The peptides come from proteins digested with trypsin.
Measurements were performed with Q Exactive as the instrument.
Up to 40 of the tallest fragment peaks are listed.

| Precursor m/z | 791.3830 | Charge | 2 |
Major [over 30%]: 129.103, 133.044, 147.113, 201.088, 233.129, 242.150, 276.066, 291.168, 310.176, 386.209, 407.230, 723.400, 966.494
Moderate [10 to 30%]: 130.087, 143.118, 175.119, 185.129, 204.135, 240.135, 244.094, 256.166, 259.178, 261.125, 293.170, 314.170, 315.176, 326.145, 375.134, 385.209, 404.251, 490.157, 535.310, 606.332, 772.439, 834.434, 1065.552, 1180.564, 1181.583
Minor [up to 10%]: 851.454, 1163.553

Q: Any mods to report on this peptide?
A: Yes - carbamidomethylation on C4.

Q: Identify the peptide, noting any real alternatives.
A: AGIC[+57.0215]DVDQTSKPYK
Confidence: 99%

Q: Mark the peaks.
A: {"y1-18": 129.103, "y1-17": 130.087, "immonium C(cam)": 133.044, "y1": 147.113, "b3": 242.150, "y2": 310.176, "int C[+57.0215]DV": 375.134, "y3": 407.230, "int C[+57.0215]DVD": 490.157, "y6": 723.400, "y7-17": 834.434, "y7": 851.454, "y8": 966.494, "y9": 1065.552, "y10-17": 1163.553, "y10": 1180.564}

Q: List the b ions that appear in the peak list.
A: b3.

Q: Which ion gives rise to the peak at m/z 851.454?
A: m/z 851.454 represents y7, namely the last 7 residues (QTSKPYK), charge 1+.

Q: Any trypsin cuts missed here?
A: It has none.